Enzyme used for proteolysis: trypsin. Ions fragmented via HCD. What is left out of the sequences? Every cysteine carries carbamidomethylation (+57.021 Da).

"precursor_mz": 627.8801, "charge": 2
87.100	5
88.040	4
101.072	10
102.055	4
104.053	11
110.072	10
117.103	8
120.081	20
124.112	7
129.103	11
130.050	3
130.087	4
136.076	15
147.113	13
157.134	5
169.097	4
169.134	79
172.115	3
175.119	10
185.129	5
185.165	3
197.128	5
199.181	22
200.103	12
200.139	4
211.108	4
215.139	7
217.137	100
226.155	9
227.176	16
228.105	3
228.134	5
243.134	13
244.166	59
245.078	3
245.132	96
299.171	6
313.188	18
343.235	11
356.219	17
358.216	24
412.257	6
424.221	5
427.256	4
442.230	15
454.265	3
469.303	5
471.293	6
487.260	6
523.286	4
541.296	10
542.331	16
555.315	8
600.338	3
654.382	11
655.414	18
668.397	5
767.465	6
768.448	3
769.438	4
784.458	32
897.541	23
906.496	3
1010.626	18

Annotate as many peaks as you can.
101.072 imm(Q), 102.055 imm(E), 104.053 imm(M), 129.103 y1-H2O, 130.087 y1-NH3, 147.113 y1, 157.134 internal-IA-CO, 169.134 internal-VP-CO, 185.129 internal-IA, 197.128 internal-VP, 199.181 internal-LL-CO, 200.103 internal-AQ, 200.139 internal-QV-CO, 215.139 internal-LE-CO, 217.137 a2, 226.155 y2-H2O, 227.176 internal-LL, 228.134 internal-QV, 243.134 internal-LE, 244.166 y2, 245.132 b2, 299.171 internal-AQV, 313.188 internal-IAQ, 343.235 y3, 356.219 internal-LLE, 358.216 b3, 412.257 internal-IAQV, 427.256 internal-LEIA, 442.230 internal-EIAQ, 454.265 y4-NH3, 469.303 internal-LLEI, 487.260 internal-MLLE, 542.331 y5, 600.338 b5, 655.414 y6, 784.458 b7, 897.541 y8, 1010.626 y9

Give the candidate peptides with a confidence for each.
{"LMLLEIAQVPK": "confident"}

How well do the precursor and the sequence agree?
The calculated m/z comes out at 627.8781, for an error of +3.1 ppm.

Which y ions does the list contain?
y1, y2, y3, y5, y6, y8 and y9.

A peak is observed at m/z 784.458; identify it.
m/z 784.458 = b7; the first 7 residues (LMLLEIA), charge 1+.

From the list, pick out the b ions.
b2, b3, b5 and b7.